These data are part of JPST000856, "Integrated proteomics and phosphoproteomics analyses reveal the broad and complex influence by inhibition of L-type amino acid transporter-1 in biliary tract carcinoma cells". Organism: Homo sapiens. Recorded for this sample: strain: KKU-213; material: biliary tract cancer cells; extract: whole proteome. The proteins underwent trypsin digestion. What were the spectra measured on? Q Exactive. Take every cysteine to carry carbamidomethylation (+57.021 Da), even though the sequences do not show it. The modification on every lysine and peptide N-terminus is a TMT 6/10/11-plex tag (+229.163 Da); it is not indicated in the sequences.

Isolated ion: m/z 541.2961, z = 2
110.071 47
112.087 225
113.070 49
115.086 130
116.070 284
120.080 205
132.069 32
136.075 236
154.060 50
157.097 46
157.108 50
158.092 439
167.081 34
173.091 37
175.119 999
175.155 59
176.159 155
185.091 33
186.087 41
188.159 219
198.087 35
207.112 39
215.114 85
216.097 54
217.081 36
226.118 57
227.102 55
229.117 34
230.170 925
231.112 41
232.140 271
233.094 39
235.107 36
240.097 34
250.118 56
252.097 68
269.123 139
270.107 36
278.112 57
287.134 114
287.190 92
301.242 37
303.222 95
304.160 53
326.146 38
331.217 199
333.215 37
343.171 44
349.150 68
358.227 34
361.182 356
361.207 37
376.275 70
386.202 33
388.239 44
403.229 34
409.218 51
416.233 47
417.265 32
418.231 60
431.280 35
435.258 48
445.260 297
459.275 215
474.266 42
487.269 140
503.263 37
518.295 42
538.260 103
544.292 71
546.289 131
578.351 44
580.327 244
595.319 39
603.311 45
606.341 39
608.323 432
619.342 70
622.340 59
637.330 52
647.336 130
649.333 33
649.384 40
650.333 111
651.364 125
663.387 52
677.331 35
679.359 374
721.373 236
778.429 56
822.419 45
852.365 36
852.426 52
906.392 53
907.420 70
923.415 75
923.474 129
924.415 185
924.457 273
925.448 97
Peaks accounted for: imm(R-NH3) 112.087 | imm(Y) 136.075 | y1-H2O 157.108 | y1-NH3 158.092 | y1 175.119 | tag ion 230.170 | y2-NH3 287.134 | a1 303.222 | y2 304.160 | b1 331.217 | internal NYA 349.150 | y3-NH3 386.202 | y3 403.229 | a2 417.265 | b2 445.260 | y4 474.266 | a3 580.327 | b3 608.323 | y5 637.330 | a4 651.364 | b4 679.359 | b5 778.429
Top hit: TNYAVER - 0.99
Mods: only the fixed ones | Monoisotopic mass: 1080.5767 Da | Mass error: +0.9 ppm | Intensity explained: 45% | From protein: Transducin beta-like protein 3 (TBL3, Q12788) | Precursor neutral mass: 1080.578 Da | Order not fixed by the main ion series: none